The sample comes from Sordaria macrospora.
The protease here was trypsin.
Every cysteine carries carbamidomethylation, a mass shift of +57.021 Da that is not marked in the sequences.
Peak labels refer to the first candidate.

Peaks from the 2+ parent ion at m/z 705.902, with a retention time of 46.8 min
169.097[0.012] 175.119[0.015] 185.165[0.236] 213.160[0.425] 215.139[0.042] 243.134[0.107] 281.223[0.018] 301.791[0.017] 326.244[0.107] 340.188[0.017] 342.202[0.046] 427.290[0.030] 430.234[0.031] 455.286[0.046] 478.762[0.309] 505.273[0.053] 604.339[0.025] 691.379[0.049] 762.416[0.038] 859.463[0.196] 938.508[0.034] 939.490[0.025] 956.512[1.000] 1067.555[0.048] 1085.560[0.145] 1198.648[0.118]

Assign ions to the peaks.
169.097 (PA internal), 175.119 (y1), 185.165 (a2), 213.160 (b2), 215.139 (IE-CO internal), 243.134 (IE internal), 326.244 (b3), 340.188 (IEP internal), 342.202 (VIE internal), 427.290 (a4), 430.234 (y9(2+)), 455.286 (b4), 478.762 (y10(2+)), 505.273 (y5), 604.339 (y6), 691.379 (y7), 762.416 (y8), 859.463 (y9), 938.508 (y10-H2O), 939.490 (y10-NH3), 956.512 (y10), 1067.555 (y11-H2O), 1085.560 (y11), 1198.648 (y12)

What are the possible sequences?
{"IVIEPPASVGTTAR": "99%"}

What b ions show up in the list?
b2, b3 and b4.

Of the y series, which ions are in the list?
y1, y5, y6, y7, y8, y9, y10, y11 and y12.